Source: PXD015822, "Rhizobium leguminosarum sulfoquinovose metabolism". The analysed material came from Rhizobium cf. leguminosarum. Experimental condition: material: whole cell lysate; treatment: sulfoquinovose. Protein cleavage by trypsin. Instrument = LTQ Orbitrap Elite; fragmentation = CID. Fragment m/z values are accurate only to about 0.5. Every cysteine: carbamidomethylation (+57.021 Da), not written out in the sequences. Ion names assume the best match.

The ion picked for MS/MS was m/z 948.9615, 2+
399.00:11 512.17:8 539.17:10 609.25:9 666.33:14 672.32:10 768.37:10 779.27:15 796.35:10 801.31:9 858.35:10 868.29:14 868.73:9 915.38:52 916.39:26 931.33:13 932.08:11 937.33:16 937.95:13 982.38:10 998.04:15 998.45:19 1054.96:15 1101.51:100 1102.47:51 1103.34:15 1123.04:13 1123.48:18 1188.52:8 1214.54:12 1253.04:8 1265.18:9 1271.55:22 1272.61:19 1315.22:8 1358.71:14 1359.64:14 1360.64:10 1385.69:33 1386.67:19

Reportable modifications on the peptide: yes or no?
Modifications to report: none.

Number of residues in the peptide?
18 residues in total.

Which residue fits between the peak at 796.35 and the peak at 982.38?
The difference is 186.03, which corresponds to tryptophan (W), residue mass 186.08.

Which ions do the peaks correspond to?
ion	m/z
y7	801.31
y8 +G	858.35
y9 +G	915.38
y10 +W	1101.51
y11 +I	1214.54
y12 +G	1271.55
y13 +N	1385.69
b5	512.17
b8 +NGI	796.35
b9 +W	982.38
b13	1360.64
b6-NH3	609.25
b7-NH3	666.33
b8-NH3	779.27
a8	768.37
y9 13C	916.39
y10 13C	1102.47
y12 13C	1272.61
y13 13C	1386.67

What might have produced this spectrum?
PTAEINGIWGGYTGEGFK (0.99)